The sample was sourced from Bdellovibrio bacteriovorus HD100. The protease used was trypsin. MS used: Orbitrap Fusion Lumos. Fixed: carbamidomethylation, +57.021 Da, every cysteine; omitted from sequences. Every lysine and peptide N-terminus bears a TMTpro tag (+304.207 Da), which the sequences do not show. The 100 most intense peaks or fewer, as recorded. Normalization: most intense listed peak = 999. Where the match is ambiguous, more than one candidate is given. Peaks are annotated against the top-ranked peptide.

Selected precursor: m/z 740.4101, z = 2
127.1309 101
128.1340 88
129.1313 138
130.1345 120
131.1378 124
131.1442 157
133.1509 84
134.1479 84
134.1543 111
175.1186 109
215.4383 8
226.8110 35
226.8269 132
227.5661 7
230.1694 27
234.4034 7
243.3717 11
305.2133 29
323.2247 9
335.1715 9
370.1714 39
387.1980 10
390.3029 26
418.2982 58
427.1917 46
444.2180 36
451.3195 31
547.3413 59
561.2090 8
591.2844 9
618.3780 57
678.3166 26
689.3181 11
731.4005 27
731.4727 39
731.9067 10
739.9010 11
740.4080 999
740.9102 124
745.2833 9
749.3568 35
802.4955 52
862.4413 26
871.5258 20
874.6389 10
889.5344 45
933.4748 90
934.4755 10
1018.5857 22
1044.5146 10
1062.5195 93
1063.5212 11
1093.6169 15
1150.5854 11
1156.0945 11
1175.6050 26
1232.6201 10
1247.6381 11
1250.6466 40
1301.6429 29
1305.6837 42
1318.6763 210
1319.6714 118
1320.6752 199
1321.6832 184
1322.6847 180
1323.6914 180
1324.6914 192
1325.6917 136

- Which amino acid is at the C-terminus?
  Residue: arginine (R).

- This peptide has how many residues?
  A total of 11 residues.

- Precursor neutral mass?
  1478.806 Da, from (m/z − 1.00728) × 2.

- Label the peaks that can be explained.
  y(1) +R: 175.1186
y(3) +PD: 387.1980
y(4) +G: 444.2180
y(5) +F: 591.2844
y(6) +S: 678.3166
y(7) +A: 749.3568
y(8) +L: 862.4413
y(9) +A: 933.4748
y(10) +E: 1062.5195
b(1) +L: 418.2982
b(2) +E: 547.3413
b(3) +A: 618.3780
b(5) +LA: 802.4955
b(6) +S: 889.5344
b(8) +FG: 1093.6169
b(10) +PD: 1305.6837
y(3)-NH3: 370.1714
y(4)-NH3: 427.1917
y(10)-H2O: 1044.5146
b(6)-H2O: 871.5258
b(7)-H2O: 1018.5857
a(1): 390.3029
precursor-H2O^2: 731.4005
precursor^2: 740.4080
tag ion: 305.2133
reporter: 127.1309
reporter: 128.1340
reporter: 129.1313
reporter: 130.1345
reporter: 131.1378
reporter: 131.1442
reporter: 133.1509
reporter: 134.1479
reporter: 134.1543
precursor-H2O^2 M+1: 731.9067
precursor^2 M+1: 740.9102
y(9) M+1: 934.4755
y(10) M+1: 1063.5212

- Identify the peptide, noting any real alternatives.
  {"LEALASFGPDR": "secure, 99%"}